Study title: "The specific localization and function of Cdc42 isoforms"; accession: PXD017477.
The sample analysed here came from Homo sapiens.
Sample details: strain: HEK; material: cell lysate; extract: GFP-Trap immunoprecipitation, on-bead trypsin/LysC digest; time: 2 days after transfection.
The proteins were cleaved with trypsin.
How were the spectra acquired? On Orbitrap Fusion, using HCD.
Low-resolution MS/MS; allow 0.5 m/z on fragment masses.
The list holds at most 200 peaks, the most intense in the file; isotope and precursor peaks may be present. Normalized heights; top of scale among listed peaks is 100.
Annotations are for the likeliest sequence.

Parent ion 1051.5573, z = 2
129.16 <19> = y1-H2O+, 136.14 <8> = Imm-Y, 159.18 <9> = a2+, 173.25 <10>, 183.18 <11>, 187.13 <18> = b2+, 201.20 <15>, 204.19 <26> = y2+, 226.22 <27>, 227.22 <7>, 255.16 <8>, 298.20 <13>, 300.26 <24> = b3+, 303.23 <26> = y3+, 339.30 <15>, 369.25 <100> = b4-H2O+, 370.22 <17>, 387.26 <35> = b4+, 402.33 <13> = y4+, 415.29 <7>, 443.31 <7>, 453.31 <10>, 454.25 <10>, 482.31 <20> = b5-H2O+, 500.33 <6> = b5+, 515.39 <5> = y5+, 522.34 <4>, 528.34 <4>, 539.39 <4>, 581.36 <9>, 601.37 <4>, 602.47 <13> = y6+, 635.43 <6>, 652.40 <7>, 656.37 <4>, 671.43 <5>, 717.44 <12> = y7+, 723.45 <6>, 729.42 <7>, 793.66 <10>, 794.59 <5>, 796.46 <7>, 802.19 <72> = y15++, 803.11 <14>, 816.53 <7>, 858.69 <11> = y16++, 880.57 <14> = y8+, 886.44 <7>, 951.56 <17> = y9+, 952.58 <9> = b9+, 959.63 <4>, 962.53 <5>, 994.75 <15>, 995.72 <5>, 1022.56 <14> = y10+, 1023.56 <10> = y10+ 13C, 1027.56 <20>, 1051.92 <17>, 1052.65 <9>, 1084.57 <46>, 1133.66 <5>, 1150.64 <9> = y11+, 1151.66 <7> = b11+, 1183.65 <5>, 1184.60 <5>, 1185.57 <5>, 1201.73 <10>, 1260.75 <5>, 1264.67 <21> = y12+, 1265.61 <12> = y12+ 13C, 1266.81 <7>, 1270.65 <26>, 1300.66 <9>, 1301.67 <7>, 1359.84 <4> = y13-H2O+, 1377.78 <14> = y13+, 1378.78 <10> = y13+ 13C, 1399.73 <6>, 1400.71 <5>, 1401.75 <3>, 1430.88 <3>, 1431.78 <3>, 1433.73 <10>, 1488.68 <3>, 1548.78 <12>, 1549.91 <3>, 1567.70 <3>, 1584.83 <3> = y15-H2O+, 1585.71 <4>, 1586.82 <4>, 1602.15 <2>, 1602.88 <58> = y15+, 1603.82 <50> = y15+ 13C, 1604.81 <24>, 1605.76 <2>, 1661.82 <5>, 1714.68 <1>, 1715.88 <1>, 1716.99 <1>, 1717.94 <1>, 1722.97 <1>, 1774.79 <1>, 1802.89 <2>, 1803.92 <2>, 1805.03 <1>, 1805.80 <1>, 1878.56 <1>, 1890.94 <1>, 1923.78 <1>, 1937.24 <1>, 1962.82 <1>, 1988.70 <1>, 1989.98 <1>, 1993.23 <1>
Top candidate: N[+0.9840]AISLPQLNQAAYDSLVVGK
How sure: 95%
PTMs: deamidation on N1
Precursor mass error: -2.6 ppm
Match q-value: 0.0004
Organism: Homo sapiens
Stretches of unproven order: N1-A2, P6-Q7, G19-K20